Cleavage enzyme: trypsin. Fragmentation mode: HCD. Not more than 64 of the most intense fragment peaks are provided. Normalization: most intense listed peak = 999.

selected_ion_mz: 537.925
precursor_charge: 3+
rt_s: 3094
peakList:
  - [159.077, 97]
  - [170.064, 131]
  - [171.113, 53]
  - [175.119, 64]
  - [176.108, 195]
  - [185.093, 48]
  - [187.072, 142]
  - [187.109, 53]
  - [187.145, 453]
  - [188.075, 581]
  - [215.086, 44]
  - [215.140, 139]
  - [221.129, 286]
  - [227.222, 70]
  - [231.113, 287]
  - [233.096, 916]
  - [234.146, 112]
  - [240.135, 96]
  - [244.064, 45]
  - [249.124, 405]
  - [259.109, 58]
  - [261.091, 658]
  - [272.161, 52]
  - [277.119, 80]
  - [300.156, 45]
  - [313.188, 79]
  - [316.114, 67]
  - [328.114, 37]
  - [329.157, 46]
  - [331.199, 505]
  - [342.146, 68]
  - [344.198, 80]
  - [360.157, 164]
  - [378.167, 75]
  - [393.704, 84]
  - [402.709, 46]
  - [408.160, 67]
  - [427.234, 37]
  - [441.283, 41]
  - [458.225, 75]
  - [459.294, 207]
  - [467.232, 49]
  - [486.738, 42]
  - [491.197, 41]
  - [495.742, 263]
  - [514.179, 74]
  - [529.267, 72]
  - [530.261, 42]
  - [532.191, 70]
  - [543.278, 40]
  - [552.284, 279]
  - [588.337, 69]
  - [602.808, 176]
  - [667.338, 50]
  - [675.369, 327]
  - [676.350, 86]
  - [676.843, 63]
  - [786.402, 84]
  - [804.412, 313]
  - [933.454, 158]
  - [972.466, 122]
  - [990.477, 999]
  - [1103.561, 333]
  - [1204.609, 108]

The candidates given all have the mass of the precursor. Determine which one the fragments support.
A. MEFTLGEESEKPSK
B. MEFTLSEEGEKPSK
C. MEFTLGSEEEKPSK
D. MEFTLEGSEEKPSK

Candidate A.

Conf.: 99%
Interpreted peaks: 234.146 y2; 331.199 y3; 459.294 y4; 588.337 y5; 675.369 y6; 804.412 y7; 402.709 y7++; 933.454 y8; 467.232 y8++; 990.477 y9; 495.742 y9++; 1103.561 y10; 552.284 y10++; 1204.609 y11; 602.808 y11++; 261.091 b2; 408.160 b3; 313.188 y3-H2O; 441.283 y4-H2O; 786.402 y7-H2O; 393.704 y7-H2O++; 458.225 y8-H2O++; 972.466 y9-H2O; 486.738 y9-H2O++; 543.278 y10-H2O++; 667.338 y12-H2O++; 491.197 b4-H2O; 233.096 a2; 159.077 int GE-CO; 171.113 int LG; 185.093 int PS; 187.072 int GE; 187.145 int TL-CO; 215.140 int TL; 221.129 int FT-CO; 231.113 int FT-H2O; 249.124 int FT; 259.109 int EF-H2O; 272.161 int TLG; 277.119 int EF; 300.156 int LGE; 316.114 int GEE; 360.157 int EFT-H2O; 378.167 int EFT